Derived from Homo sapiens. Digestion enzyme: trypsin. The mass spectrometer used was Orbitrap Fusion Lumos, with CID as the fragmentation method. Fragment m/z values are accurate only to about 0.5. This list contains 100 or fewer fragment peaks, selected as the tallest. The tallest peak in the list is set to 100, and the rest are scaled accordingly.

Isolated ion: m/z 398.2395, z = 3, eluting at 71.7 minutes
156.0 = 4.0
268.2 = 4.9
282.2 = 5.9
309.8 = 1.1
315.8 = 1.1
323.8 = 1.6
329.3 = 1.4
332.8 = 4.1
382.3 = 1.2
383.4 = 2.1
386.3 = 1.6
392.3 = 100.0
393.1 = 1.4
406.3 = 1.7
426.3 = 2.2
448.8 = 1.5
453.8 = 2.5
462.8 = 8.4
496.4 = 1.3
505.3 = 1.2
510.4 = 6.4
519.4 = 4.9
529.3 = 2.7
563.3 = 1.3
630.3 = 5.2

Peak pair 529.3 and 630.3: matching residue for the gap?
The separation is 101.0, consistent with threonine (T) at residue mass 101.0.

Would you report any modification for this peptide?
Yes, it carries a TMT 6/10/11-plex tag on the N-terminus.

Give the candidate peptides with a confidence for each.
(tmt)-VPHTFLIH (0.99)

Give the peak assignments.
y1	156.0
y4	529.3
y5	630.3
b2	426.3
b3^2	282.2
b4^2	332.8
b6^2	462.8
b7^2	519.4
b6-H2O^2	453.8
b7-H2O^2	510.4
precursor-H2O^3	392.3

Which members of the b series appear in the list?
b2, b3, b4, b6 and b7.

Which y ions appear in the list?
y1, y4 and y5.

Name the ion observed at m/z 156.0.
The peak at m/z 156.0 is the ion y1, which here means the last residue (H), charge 1+.

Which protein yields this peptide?
Serine/threonine-protein kinase D2 (PRKD2, Q9BZL6), residues 263 to 270.